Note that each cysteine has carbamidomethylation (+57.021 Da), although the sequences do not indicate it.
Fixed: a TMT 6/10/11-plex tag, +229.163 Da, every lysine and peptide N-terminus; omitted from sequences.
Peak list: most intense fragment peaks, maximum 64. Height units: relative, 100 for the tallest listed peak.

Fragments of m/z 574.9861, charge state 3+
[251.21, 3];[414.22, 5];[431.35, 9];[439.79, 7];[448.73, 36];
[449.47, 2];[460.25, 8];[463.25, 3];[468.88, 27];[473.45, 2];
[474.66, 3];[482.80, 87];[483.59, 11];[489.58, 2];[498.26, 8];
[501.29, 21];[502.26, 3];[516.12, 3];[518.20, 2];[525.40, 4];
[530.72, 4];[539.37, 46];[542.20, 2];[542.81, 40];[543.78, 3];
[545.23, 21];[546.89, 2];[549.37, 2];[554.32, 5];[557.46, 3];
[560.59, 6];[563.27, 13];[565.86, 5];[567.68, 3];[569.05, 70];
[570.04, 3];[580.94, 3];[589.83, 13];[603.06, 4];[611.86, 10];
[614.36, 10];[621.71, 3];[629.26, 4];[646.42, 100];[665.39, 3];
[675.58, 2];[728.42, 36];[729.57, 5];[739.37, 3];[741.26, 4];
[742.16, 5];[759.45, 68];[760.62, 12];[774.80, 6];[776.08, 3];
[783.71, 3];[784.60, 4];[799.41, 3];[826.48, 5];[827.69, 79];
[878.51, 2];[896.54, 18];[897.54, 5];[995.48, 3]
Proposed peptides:
  AAELNVHLTNGQAR (99%)
Modified residues: only the fixed ones | Elemental formula: C70[13C]4H124N23[15N]O23 | Theoretical neutral mass: 1721.9376 Da | Precursor error: -0.6 ppm | Bonds covered: 9 of 13 | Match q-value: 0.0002 | Order taken from the database: A1-E3, Q12-R14
Identified fragments: y4 = 431.35, y8^2 = 448.73, b7^2 = 482.80, y9^2 = 498.26, b3 = 501.29, b3 13C = 502.26, b8^2 = 539.37, y5 = 545.23, p-18^3 = 569.05, b9^2 = 589.83, y11^2 = 611.86, b4 = 614.36, y6 = 646.42, b11^2 = 675.58, b5 = 728.42, b5 13C = 729.57, y7 = 759.45, y7 13C = 760.62, b6 = 827.69, y8-18 = 878.51, y8 = 896.54, y8 13C = 897.54, y9 = 995.48

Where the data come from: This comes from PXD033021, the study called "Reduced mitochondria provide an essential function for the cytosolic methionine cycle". The sample was taken from Paratrimastix pyriformis. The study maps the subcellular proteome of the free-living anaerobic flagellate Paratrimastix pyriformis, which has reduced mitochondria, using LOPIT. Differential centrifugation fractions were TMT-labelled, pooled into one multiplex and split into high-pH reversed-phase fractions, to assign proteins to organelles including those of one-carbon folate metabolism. Proteins were digested with trypsin. Fragmentation by CID; spectra measured on Orbitrap Fusion. Fragment m/z values are accurate only to about 0.5.